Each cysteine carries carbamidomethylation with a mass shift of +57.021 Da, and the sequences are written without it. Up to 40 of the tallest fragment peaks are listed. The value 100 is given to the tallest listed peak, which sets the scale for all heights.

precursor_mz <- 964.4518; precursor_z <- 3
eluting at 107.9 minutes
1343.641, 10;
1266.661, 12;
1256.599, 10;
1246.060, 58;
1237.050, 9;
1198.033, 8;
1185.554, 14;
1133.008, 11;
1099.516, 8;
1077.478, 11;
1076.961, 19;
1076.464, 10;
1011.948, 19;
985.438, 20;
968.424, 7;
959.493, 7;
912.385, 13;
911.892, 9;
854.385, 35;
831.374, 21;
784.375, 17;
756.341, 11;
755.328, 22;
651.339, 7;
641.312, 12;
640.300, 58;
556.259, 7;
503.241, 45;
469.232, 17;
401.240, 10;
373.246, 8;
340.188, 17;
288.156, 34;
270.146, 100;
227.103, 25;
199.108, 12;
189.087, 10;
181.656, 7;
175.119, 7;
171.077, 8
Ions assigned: 175.119 [y1], 503.241 [y4], 640.300 [y5], 755.328 [y6], 985.438 [y8], 1185.554 [y10], 1256.599 [y11], 911.892 [y16^2], 968.424 [y17^2], 1011.948 [y18^2], 1076.464 [y19^2], 1133.008 [y20^2], 1246.060 [y22^2], 189.087 [b2], 288.156 [b3], 401.240 [b4], 1237.050 [y22-H2O^2], 171.077 [b2-H2O], 270.146 [b3-H2O], 373.246 [a4], 199.108 [PE-CO internal], 227.103 [PE internal], 340.188 [LPE internal], 469.232 [PELE internal], 556.259 [PELES internal], 1076.961 [y19^2 isotope]
ID: TSVLPELESLDGFCSASLMVDHPACR
Estimated confidence: confident, 99%
Calculated mass: 2890.3300 Da
Precursor mass error: +1.3 ppm
Bond coverage: 15 of 25
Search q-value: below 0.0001
Protein match: Uncharacterized protein Rv2558 (Rv2558, P9WLA3)
Observed mass: 2890.334 Da
Residues whose order the peaks leave open: T1-S2, P5-E6, D11-S15, S17-L18, M19-V20, P23-C25

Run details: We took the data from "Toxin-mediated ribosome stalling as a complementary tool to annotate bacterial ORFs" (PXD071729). This sample is of Mycobacterium tuberculosis H37Rv origin. The peptides result from digestion with trypsin. Acquired on Orbitrap Eclipse.